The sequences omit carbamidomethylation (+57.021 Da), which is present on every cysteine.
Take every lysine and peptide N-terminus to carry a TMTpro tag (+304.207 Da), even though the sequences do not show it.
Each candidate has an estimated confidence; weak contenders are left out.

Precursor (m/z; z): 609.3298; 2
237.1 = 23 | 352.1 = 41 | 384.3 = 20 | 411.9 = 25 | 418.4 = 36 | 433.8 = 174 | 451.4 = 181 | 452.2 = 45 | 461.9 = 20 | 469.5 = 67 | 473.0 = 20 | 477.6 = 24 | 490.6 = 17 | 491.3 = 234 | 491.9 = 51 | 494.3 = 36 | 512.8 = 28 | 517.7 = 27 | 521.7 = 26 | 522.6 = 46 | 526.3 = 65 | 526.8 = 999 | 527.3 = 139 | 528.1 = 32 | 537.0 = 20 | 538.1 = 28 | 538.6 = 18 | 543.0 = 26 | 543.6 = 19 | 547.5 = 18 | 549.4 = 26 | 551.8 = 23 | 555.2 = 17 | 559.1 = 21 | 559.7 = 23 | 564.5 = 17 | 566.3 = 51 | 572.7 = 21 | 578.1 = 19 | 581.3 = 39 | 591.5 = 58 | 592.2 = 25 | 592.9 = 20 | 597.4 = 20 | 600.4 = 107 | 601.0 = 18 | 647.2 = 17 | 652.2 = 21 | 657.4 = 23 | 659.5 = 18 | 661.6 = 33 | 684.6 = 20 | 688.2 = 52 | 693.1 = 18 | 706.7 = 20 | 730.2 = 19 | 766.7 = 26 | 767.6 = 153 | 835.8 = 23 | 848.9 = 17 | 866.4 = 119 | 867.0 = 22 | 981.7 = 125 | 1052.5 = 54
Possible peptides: {"LYWVDAF": "99%"}
Modified residues: only the fixed ones | Formula: C55[13C]7H85N9[15N]2O14 | Share of listed intensity explained: 23% | Observed mass: 1216.645 Da | Termini: one end was not made by the enzyme | Stretches of unproven order: none
Identified fragments:
- 237.1: y2
- 352.1: y3
- 418.4: b1
- 451.4: y4
- 581.3: b2
- 600.4: precursor-18^2
- 767.6: b3
- 866.4: b4
- 981.7: b5
- 1052.5: b6

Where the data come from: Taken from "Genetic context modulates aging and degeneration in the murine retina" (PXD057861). Sample organism: Mus musculus. Experimental condition: material: retina; mixed conditions: nine mouse strains at 4, 12 and 18 months, both sexes, plus pooled carrier channel. Enzyme: trypsin. Spectra from Orbitrap Eclipse, fragmentation method CID. Fragment masses are of low resolution, good to about 0.5 m/z.